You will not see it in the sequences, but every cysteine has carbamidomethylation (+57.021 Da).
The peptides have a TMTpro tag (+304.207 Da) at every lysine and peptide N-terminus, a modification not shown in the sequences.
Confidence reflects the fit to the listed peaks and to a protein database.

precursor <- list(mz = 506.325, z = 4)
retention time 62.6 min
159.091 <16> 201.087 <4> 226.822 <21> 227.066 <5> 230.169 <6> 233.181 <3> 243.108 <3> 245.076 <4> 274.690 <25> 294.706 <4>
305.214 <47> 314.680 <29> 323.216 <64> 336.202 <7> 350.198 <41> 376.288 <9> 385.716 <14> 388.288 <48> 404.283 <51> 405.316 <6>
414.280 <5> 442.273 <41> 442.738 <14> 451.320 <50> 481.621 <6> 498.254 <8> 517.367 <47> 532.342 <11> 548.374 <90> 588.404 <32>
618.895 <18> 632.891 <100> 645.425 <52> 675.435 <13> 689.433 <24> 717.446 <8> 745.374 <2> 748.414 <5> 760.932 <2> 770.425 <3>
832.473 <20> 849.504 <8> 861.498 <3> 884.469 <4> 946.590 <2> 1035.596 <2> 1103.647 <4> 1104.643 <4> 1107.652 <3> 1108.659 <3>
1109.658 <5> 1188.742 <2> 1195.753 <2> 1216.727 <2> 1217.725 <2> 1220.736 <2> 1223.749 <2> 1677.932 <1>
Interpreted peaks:
ion	m/z
y1 +K	451.320
y2 +P	548.374
y2++	274.690
y3 +P	645.425
y3++	323.216
b1 +V	404.283
b2 +I	517.367
b3 +A	588.404
b4 +E	717.446
b5 +D	832.473
b6++ +K	632.891
b7++ +L	689.433
a1	376.288
internal AE	201.087
internal ED-H2O	227.066
internal ED	245.076
internal AEDK	748.414
tag ion	305.214
Putative peptide: VIAEDKLPPK
Certainty: 99%
Close rivals: -
Molecular formula: C75[13C]21H163N15[15N]6O24
Monoisotopic mass: 2021.2706 Da
Bond coverage: 9 of 9
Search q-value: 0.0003

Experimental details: Cleavage enzyme: trypsin. Acquisition instrument: Orbitrap Fusion Lumos.